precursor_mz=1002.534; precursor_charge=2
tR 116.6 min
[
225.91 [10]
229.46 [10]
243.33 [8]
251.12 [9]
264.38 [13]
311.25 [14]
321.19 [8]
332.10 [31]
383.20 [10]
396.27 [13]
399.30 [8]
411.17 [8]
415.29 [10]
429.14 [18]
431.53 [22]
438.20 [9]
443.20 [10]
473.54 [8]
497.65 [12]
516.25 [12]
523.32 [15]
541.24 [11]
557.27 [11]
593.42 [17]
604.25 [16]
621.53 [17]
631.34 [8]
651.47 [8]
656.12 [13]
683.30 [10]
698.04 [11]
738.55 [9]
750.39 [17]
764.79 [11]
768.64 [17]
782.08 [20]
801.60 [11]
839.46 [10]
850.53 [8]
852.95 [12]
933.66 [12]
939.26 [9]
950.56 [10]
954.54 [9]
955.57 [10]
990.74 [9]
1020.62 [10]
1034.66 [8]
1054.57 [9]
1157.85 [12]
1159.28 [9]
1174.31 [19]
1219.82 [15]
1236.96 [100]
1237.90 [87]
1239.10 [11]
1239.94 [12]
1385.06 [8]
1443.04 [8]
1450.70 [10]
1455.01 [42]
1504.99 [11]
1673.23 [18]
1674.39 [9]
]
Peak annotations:
b3+: 332.10
a6+: 593.42
b6+: 621.53
b7+: 768.64
y12-NH3+: 1219.82
y12+: 1236.96
y12+ isotope: 1237.90
y14+: 1455.01
y16+: 1673.23
y16+ isotope: 1674.39
Peptide: M[Oxidation]ALFAAFPGPAVLLTTPDR 60%

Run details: The sample was sourced from Deinococcus radiodurans R1 = ATCC 13939 = DSM 20539. Recorded for this sample: strain: R1 (ATCC 13939); material: whole-cell lysate; genotype: wild type; treatment: 8-oxoG-modified RNA bait; medium: TGY; time: harvested at OD600 0.8; extract: RNA affinity pull-down eluate. Proteins were proteolysed with trypsin. Peptides were fragmented with HCD. Expect fragment mass errors of up to 0.5 m/z.